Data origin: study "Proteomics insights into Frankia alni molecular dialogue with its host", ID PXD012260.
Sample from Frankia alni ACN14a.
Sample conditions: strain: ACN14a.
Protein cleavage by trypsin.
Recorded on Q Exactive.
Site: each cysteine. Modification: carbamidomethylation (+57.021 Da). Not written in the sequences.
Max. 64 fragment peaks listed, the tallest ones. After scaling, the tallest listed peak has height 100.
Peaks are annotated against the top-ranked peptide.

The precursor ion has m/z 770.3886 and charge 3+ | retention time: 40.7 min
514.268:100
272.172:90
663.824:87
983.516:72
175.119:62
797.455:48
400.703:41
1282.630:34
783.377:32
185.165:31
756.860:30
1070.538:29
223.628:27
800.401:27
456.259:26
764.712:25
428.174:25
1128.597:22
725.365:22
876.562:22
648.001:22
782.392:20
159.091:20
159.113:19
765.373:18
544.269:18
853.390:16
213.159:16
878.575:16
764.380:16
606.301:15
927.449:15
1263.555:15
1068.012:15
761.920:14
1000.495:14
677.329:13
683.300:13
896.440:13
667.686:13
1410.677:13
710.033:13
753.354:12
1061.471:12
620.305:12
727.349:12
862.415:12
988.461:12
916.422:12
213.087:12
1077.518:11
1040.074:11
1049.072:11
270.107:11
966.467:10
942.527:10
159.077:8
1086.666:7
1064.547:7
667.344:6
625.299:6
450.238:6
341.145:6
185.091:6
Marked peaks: 175.119 [y1 +R]; 223.628 [y3²⁺ +RD]; 800.401 [y7]; 400.703 [y7²⁺]; 450.238 [y8²⁺ +V]; 514.268 [y10²⁺ +GA]; 620.305 [y12²⁺ +PD]; 663.824 [y13²⁺ +S]; 756.860 [y15²⁺ +AD]; 927.449 [y18²⁺ +LLD]; 456.259 [b4]; 797.455 [b7 +LLD]; 983.516 [b9 +AD]; 1070.538 [b10 +S]; 1282.630 [b12 +PD]; 1410.677 [b14 +GA]; 1068.012 [b21²⁺]; 782.392 [y7-H2O]; 783.377 [y7-NH3]; 862.415 [y17-NH3²⁺]; 764.380 [prec-H2O³⁺]; 764.712 [prec-NH3³⁺]; 185.091 [internal SP]; 213.087 [internal PD]; 270.107 [internal PDG]; 341.145 [internal PDGA]
Call: RIADLLDADSPDGAVPAADRDR
Match confidence: 90%
Elemental formula: C95H157N31O36
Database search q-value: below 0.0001
Organism: Frankia alni
Precursor neutral mass: 2308.144 Da